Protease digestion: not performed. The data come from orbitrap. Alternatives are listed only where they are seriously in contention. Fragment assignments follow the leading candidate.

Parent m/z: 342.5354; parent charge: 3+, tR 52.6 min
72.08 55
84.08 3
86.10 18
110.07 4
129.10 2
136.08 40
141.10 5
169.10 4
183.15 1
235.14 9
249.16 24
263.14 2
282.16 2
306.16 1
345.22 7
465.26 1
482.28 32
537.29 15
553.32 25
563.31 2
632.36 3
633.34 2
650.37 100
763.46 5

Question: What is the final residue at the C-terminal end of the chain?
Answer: The residue is leucine or isoleucine (L/I).

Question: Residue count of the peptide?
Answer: 9 amino acid residues.

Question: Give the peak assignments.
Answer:
y3 +GRL	345.22
y4 +H	482.28
y5 +A	553.32
y6 +P	650.37
y7 +I	763.46
b2 +VY	263.14
y4-NH3	465.26
y6-NH3	633.34
a2	235.14
int PA-CO	141.10
int PA	169.10
int PAH	306.16
immonium V	72.08
immonium L/I	86.10
immonium H	110.07
immonium Y	136.08

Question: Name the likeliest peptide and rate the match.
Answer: VYIPAHGRL
Reliability: high
Could also be: n/a

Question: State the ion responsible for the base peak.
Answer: The peak at m/z 650.37 is y6: the last 6 residues (PAHGRL), charge 1+.

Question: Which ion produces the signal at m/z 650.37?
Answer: Peak m/z 650.37 -> y6: the last 6 residues (PAHGRL), charge 1+.

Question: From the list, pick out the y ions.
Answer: y3, y4, y5, y6 and y7.